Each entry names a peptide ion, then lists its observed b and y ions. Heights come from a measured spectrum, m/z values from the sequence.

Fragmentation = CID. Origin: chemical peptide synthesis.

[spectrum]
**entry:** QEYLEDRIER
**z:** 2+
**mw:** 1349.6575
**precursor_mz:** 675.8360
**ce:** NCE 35
|ProductMz|Int. (%)|ion|
|---|---|---|
|258.108|7|b2|
|304.162|4|y2|
|344.690|8|y5++|
|409.212|4|y6++|
|417.246|14|y3|
|421.172|9|b3|
|465.754|2|y7++|
|467.717|3|b7++|
|524.259|2|b8++|
|547.285|100|y8++|
|573.347|89|y4|
|588.780|10|b9++|
|611.807|11|y9++|
|663.298|9|b5|
|688.374|9|y5|
|778.325|23|b6|
|817.416|3|y6|
|930.500|2|y7|
|934.427|3|b7|
|1047.510|6|b8|
|1093.564|2|y8|
|1176.553|29|b9|
|1222.606|1|y9|

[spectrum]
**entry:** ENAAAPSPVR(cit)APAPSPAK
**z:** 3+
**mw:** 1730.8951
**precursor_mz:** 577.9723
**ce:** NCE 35
|ProductMz|Int. (%)|ion|
|---|---|---|
|244.093|2|b2|
|250.147|2|y5++|
|285.666|5|y6++|
|315.203|6|y3|
|334.192|27|y7++|
|369.711|14|y8++|
|386.167|5|b4|
|448.253|11|y9++|
|457.204|25|b5|
|497.788|24|y10++|
|499.287|14|y5|
|533.270|41|b11++|
|546.314|23|y11++|
|554.257|7|b6|
|570.325|5|y6|
|589.830|5|y12++|
|617.315|10|b13++|
|638.356|100|y13++|
|641.289|5|b7|
|665.841|4|b14++|
|667.377|79|y7|
|673.875|24|y14++|
|709.357|16|b15++|
|738.414|25|y8|
|744.912|8|y16++|
|757.884|4|b16++|
|793.402|6|b17++|
|801.934|3|y17++|
|837.410|8|b9|
|895.500|6|y9|
|994.568|4|y10|
|1065.532|9|b11|

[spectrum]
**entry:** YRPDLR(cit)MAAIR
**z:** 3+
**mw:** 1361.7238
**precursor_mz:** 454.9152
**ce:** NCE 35
|ProductMz|Int. (%)|ion|
|---|---|---|
|175.119|6|y1|
|209.116|1|b3++|
|215.642|2|y4++|
|281.163|35|y5++|
|288.203|12|y2|
|320.172|7|b2|
|359.240|54|y3|
|401.714|100|b6++|
|416.247|14|y7++|
|417.224|3|b3|
|430.277|68|y4|
|467.234|26|b7++|
|502.753|23|b8++|
|522.287|4|y9++|
|532.251|6|b4|
|538.271|6|b9++|
|561.318|76|y5|
|594.813|3|b10++|
|645.336|9|b5|
|802.421|12|b6|

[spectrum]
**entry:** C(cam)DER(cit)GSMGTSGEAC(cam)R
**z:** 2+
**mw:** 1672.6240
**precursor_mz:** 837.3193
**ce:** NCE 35
|ProductMz|Int. (%)|ion|
|---|---|---|
|276.065|4|b2|
|335.150|12|y2|
|405.107|23|b3|
|406.187|33|y3|
|447.658|1|b8++|
|535.229|9|y4|
|562.193|11|b4|
|592.251|34|y5|
|619.214|2|b5|
|635.269|3|y12++|
|679.283|52|y6|
|699.790|8|y13++|
|706.246|5|b6|
|757.304|2|y14++|
|780.331|23|y7|
|837.287|2|b7|
|894.308|3|b8|
|968.392|43|y9|
|995.356|8|b9|
|1055.424|25|y10|
|1082.388|6|b10|
|1112.446|100|y11|
|1139.409|1|b11|
|1268.452|11|b12|
|1269.531|19|y12|
|1339.489|6|b13|
|1398.574|4|y13|
|1499.520|5|b14|

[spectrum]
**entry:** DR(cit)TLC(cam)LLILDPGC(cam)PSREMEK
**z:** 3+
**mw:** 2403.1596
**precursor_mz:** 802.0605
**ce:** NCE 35
|ProductMz|Int. (%)|ion|
|---|---|---|
|273.119|6|b2|
|374.167|6|b3|
|438.716|2|y7++|
|487.251|2|b4|
|547.242|1|y9++|
|595.768|73|y10++|
|647.282|2|b5|
|653.282|31|y11++|
|709.824|34|y12++|
|760.366|2|b6|
|764.879|2|b13++|
|766.366|43|y13++|
|779.372|2|y6|
|822.908|31|y14++|
|856.921|4|b15++|
|873.450|2|b7|
|879.450|21|y15++|
|959.465|60|y16++|
|986.534|3|b8|
|1016.007|36|y17++|
|1065.013|2|b18++|
|1066.531|100|y18++|
|1099.618|3|b9|
|1129.534|1|b19++|
|1190.529|7|y10|
|1214.645|4|b10|

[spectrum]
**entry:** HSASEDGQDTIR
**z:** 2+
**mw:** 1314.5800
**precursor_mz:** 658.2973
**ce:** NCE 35
|ProductMz|Int. (%)|ion|
|---|---|---|
|225.098|26|b2|
|288.203|4|y2|
|296.135|5|b3|
|345.182|2|y6++|
|383.167|3|b4|
|389.251|38|y3|
|504.278|10|y4|
|510.733|3|y9++|
|512.210|12|b5|
|514.699|1|b10++|
|546.252|4|y10++|
|571.241|1|b11++|
|589.768|5|y11++|
|627.237|57|b6|
|632.336|3|y5|
|689.358|68|y6|
|804.385|33|y7|
|812.317|5|b8|
|927.344|31|b9|
|933.427|15|y8|
|1020.459|43|y9|
|1028.392|2|b10|
|1091.496|100|y10|
|1141.476|6|b11|
|1178.528|62|y11|

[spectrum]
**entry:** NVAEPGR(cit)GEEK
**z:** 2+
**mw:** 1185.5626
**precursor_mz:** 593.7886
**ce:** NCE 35
|ProductMz|Int. (%)|ion|
|---|---|---|
|214.119|23|b2|
|276.155|1|y2|
|285.156|15|b3|
|387.193|7|y7++|
|414.198|39|b4|
|462.219|5|y4|
|487.233|9|y9++|
|536.767|4|y10++|
|568.273|1|b6|
|676.326|1|y6|
|725.358|2|b7|
|773.379|100|y7|
|902.421|25|y8|
|911.422|2|b9|
|973.458|65|y9|
|1040.464|1|b10|

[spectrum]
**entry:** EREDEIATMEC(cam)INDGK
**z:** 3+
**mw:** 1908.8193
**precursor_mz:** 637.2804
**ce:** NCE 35
|ProductMz|Int. (%)|ion|
|---|---|---|
|204.134|9|y2|
|217.106|3|y4++|
|273.648|2|y5++|
|286.151|8|b2|
|319.161|17|y3|
|330.135|4|b5++|
|353.663|15|y6++|
|386.677|3|b6++|
|415.194|8|b3|
|418.184|15|y7++|
|422.196|21|b7++|
|433.204|52|y4|
|472.720|38|b8++|
|483.705|21|y8++|
|530.221|25|b4|
|534.228|34|y9++|
|538.240|40|b9++|
|546.288|24|y5|
|569.747|27|y10++|
|602.761|62|b10++|
|626.289|21|y11++|
|659.263|23|b5|
|682.776|27|b11++|
|690.810|5|y12++|
|706.319|49|y6|
|739.319|35|b12++|
|772.347|18|b6|
|796.340|47|b13++|
|812.845|13|y14++|
|835.361|100|y7|
|843.384|28|b7|
|853.853|26|b14++|
|882.364|30|b15++|
|890.896|10|y15++|
|944.432|28|b8|
|966.402|21|y8|
|1067.450|14|y9|
|1075.472|11|b9|
|1138.487|4|y10|
|1204.515|8|b10|

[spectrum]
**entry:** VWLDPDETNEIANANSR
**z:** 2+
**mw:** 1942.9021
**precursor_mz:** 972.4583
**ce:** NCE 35
|ProductMz|Int. (%)|ion|
|---|---|---|
|286.155|11|b2|
|376.194|14|y3|
|399.239|7|b3|
|447.231|18|y4|
|514.266|29|b4|
|545.268|3|y10++|
|561.274|35|y5|
|632.311|68|y6|
|667.303|1|y12++|
|715.829|33|y13++|
|726.346|4|b6|
|745.395|27|y7|
|773.342|21|y14++|
|829.884|37|y15++|
|855.388|10|b7|
|874.438|14|y8|
|922.924|8|y16++|
|956.436|14|b8|
|988.481|12|y9|
|1070.479|4|b9|
|1089.528|18|y10|
|1199.521|15|b10|
|1218.571|11|y11|
|1312.606|27|b11|
|1333.598|4|y12|
|1383.643|15|b12|
|1430.651|100|y13|
|1497.686|11|b13|
|1545.678|44|y14|
|1568.723|7|b14|
|1658.762|8|y15|
|1682.766|2|b15|
|1769.798|2|b16|

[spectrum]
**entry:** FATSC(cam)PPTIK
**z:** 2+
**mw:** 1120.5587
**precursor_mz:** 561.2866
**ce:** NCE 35
|ProductMz|Int. (%)|ion|
|---|---|---|
|219.113|28|b2|
|260.197|3|y2|
|320.160|17|b3|
|358.194|10|y6++|
|361.245|4|y3|
|401.710|4|y7++|
|407.193|6|b4|
|452.234|68|y8++|
|458.297|11|y4|
|487.752|7|y9++|
|555.350|100|y5|
|567.223|2|b5|
|664.276|2|b6|
|715.381|42|y6|
|761.329|2|b7|
|802.413|45|y7|
|862.376|3|b8|
|903.460|81|y8|
|974.498|5|y9|
|975.460|9|b9|

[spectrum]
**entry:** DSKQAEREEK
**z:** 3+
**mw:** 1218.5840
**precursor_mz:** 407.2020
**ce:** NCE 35
|ProductMz|Int. (%)|ion|
|---|---|---|
|147.113|17|y1|
|203.066|4|b2|
|276.155|43|y2|
|281.153|17|y4++|
|330.153|65|b6++|
|345.674|4|y5++|
|381.193|13|y6++|
|445.222|39|y7++|
|459.220|4|b4|
|472.725|100|b8++|
|509.270|61|y8++|
|537.247|39|b9++|
|552.786|17|y9++|

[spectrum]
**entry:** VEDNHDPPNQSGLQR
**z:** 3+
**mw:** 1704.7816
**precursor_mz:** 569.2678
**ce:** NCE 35
|ProductMz|Int. (%)|ion|
|---|---|---|
|175.119|1|y1|
|229.118|6|b2|
|280.661|2|y5++|
|303.178|6|y2|
|344.145|2|b3|
|344.690|3|y6++|
|355.641|3|b6++|
|404.167|1|b7++|
|416.262|6|y3|
|450.238|9|y8++|
|452.693|4|b8++|
|458.188|3|b4|
|473.283|30|y4|
|498.765|81|y9++|
|509.715|21|b9++|
|556.278|12|y10++|
|560.315|100|y5|
|573.744|1|b10++|
|595.247|4|b5|
|617.260|10|b11++|
|624.808|3|y11++|
|645.771|8|b12++|
|681.829|5|y12++|
|688.374|18|y6|
|702.313|4|b13++|
|710.274|53|b6|
|739.343|39|y13++|
|766.342|3|b14++|
|802.417|6|y7|
|803.864|9|y14++|
|807.327|4|b7|
|899.469|2|y8|
|996.522|2|y9|
|1018.422|3|b9|

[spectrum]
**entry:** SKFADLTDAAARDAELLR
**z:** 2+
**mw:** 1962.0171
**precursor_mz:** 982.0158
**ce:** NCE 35
|ProductMz|Int. (%)|ion|
|---|---|---|
|288.203|1|y2|
|363.203|1|b3|
|401.287|15|y3|
|434.240|3|b4|
|530.330|4|y4|
|543.307|24|y10++|
|549.267|6|b5|
|600.820|3|y11++|
|601.367|51|y5|
|651.344|2|y12++|
|662.351|5|b6|
|681.836|2|b13++|
|707.886|100|y13++|
|716.394|13|y6|
|717.355|5|b14++|
|763.398|4|b7|
|765.400|7|y14++|
|781.876|2|b15++|
|800.918|4|y15++|
|838.418|5|b16++|
|872.495|3|y7|
|874.452|9|y16++|
|878.425|45|b8|
|894.960|6|b17++|
|938.500|8|y17++|
|943.532|5|y8|
|949.463|10|b9|
|1014.569|6|y9|
|1020.500|3|b10|
|1085.606|73|y10|
|1091.537|2|b11|
|1200.633|5|y11|
|1247.638|6|b12|
|1301.681|2|y12|
|1362.665|60|b13|
|1414.765|4|y13|
|1433.702|3|b14|
|1562.745|15|b15|
|1675.829|3|b16|
|1788.913|15|b17|